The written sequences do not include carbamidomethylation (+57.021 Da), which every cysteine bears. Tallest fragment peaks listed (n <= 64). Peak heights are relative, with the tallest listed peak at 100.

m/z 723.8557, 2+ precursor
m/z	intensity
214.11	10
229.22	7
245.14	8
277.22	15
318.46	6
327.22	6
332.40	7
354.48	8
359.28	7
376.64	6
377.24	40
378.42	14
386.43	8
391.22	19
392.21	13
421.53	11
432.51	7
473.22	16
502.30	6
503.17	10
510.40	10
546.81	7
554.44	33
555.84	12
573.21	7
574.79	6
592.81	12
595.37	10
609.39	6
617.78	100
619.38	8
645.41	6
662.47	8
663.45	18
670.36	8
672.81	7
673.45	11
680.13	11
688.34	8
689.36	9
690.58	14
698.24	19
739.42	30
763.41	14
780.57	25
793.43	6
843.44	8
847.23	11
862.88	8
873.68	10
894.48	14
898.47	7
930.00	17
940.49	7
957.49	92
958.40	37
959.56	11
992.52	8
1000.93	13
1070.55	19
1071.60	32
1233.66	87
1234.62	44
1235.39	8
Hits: {"NVYIW(+31.99)GQYPFK": "90%"}
Molecular formula: C71H95N15O18
Theoretical neutral mass: 1445.6980 Da
Error: -0.8 ppm
Bond coverage: 6 of 10
Taxon: Sus scrofa
Annotation:
m/z 391.22: y3
m/z 554.44: y4
m/z 739.42: y6
m/z 957.49: y7
m/z 1070.55: y8
m/z 1233.66: y9
m/z 617.78: y9++
m/z 214.11: b2
m/z 377.24: b3
m/z 277.22: y2-NH3
m/z 940.49: y7-NH3
m/z 359.28: b3-H2O
m/z 473.22: b4-NH3
m/z 378.42: b3 13C
m/z 958.40: y7 13C
m/z 1234.62: y9 13C

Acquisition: The sample comes from Sus scrofa domesticus. Conditions of this sample: strain: Pietrain; material: ejaculated spermatozoa; health: mature fertile; fraction: gel band 17; extract: SDS extraction, SDS-PAGE in-gel tryptic digest. The proteins underwent trypsin digestion. How were the spectra acquired? On LTQ Orbitrap Velos, using CID. Fragment m/z values are accurate only to about 0.5.